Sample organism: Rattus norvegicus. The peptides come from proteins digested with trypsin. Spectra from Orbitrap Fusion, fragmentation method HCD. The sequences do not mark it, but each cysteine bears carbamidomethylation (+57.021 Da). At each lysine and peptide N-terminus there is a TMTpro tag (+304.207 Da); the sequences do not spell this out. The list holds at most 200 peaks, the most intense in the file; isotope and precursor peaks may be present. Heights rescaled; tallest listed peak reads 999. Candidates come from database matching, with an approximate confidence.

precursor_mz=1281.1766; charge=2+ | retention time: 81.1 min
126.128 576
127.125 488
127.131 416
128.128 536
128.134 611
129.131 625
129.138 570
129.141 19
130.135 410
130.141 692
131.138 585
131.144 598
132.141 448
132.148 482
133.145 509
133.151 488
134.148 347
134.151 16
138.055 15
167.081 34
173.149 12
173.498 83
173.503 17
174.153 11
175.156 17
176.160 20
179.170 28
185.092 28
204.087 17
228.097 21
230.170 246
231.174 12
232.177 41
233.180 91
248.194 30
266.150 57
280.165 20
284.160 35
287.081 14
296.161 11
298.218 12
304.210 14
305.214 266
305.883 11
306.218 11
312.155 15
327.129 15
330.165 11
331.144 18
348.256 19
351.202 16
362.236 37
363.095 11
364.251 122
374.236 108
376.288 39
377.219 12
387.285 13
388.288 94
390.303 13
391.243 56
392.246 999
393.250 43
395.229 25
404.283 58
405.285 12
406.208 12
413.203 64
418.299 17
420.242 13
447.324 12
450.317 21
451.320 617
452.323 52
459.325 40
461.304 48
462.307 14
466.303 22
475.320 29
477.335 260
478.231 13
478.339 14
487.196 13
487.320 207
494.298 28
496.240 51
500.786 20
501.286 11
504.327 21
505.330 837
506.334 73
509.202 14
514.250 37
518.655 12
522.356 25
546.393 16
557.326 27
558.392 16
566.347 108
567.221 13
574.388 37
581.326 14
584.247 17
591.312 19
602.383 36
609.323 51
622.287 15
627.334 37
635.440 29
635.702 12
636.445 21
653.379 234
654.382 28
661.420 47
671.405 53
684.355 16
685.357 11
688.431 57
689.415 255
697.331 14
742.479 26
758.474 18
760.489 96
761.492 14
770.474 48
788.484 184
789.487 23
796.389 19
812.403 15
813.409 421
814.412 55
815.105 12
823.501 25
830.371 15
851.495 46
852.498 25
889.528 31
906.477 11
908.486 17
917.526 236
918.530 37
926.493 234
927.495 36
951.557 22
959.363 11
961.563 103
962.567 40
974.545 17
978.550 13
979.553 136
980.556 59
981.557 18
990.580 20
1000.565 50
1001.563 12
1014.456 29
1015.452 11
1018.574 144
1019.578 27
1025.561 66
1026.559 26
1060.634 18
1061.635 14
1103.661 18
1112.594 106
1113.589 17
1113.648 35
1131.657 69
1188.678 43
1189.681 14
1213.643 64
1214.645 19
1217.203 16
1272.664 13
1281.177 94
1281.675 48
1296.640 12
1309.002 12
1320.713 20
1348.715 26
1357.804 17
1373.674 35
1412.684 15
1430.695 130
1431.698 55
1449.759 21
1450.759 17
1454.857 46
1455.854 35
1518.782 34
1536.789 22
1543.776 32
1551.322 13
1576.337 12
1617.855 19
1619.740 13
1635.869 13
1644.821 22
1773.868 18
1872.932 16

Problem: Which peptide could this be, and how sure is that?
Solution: SLPSVETLGCTSVICSDK
Confidence in the match: very strong

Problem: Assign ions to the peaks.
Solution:
126.128,tag reporter
127.125,tag reporter
127.131,tag reporter
128.128,tag reporter
128.134,tag reporter
129.131,tag reporter
129.138,tag reporter
129.141,tag reporter
130.135,tag reporter
130.141,tag reporter
131.138,tag reporter
131.144,tag reporter
132.141,tag reporter
132.148,tag reporter
133.145,tag reporter
133.151,tag reporter
134.148,tag reporter
134.151,tag reporter
167.081,int(PS-H2O)
185.092,int(PS)
266.150,int(PSV-H2O)
284.160,int(PSV)
305.214,whole tag
306.218,whole tag isotope
312.155,int(VET-H2O)
330.165,int(VET)
331.144,int(LGC)
363.095,int(CSD)
364.251,a1
392.246,b1
393.250,b1 isotope
413.203,int(PSVE)
451.320,y1
452.323,y1 isotope
477.335,a2
478.339,a2 isotope
487.320,b2-H2O
505.330,b2
506.334,b2 isotope
514.250,int(PSVET)
566.347,y2
574.388,a3
602.383,b3
627.334,int(PSVETL)
653.379,y3
654.382,y3 isotope
661.420,a4
671.405,b4-H2O
689.415,b4
760.489,a5
761.492,a5 isotope
770.474,b5-H2O
788.484,b5
789.487,b5 isotope
796.389,y4-NH3
813.409,y4
814.412,y4 isotope
889.528,a6
908.486,y5-H2O
917.526,b6
918.530,b6 isotope
926.493,y5
927.495,y5 isotope
990.580,a7
1000.565,b7-H2O
1001.563,b7-H2O isotope
1018.574,b7
1019.578,b7 isotope
1025.561,y6
1026.559,y6 isotope
1103.661,a8
1112.594,y7
1113.589,y7 isotope
1113.648,b8-H2O
1131.657,b8
1188.678,b9
1189.681,b9 isotope
1213.643,y8
1214.645,y8 isotope
1272.664,prec-NH3^2+
1281.177,prec^2+
1281.675,prec^2+ isotope
1320.713,a10
1348.715,b10
1373.674,y9
1412.684,y10-H2O
1430.695,y10
1431.698,y10 isotope
1449.759,b11
1450.759,b11 isotope
1518.782,b12-H2O
1536.789,b12
1543.776,y11
1617.855,b13-H2O
1635.869,b13
1644.821,y12
1773.868,y13
1872.932,y14

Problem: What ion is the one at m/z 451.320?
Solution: m/z 451.320 is due to y1, that is, the last residue (K), charge 1+.

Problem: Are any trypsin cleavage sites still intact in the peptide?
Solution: None were missed.

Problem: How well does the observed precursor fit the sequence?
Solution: With a calculated m/z of 1281.1760, the error comes to +0.5 ppm.